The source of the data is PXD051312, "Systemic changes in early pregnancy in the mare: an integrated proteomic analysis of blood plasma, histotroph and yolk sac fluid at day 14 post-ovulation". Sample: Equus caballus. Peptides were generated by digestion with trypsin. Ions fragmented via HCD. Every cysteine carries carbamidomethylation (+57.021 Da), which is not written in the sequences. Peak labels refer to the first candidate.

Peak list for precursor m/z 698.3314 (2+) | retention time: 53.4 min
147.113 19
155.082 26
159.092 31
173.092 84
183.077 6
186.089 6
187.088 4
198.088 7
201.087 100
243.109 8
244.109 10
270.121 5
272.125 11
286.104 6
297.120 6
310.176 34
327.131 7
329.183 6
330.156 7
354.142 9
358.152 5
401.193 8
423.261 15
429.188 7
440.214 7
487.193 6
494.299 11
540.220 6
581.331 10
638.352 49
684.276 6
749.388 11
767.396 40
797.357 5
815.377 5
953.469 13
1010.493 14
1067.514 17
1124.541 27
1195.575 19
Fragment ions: y(1) (147.113) | immonium W (159.092) | a(2) (173.092) | b(2)-18 (183.077) | int AGG (186.089) | b(2) (201.087) | int AGGG (243.109) | int GW (244.109) | b(3) (272.125) | y(2) (310.176) | int GSAL (329.183) | int GGGW (358.152) | y(3) (423.261) | y(4) (494.299) | y(5) (581.331) | y(6) (638.352) | y(7)-18 (749.388) | y(7) (767.396) | y(8) (953.469) | y(9) (1010.493) | y(10) (1067.514) | y(11) (1124.541) | y(12) (1195.575)
Candidate sequences:
#1 AEAGGGWEGSALYK - 0.99
Modified residues: none | Molecular formula: C62H90N16O21 | Error: +1.1 ppm | Observed mass: 1394.648 Da | Order not shown by the fragments: A1-E2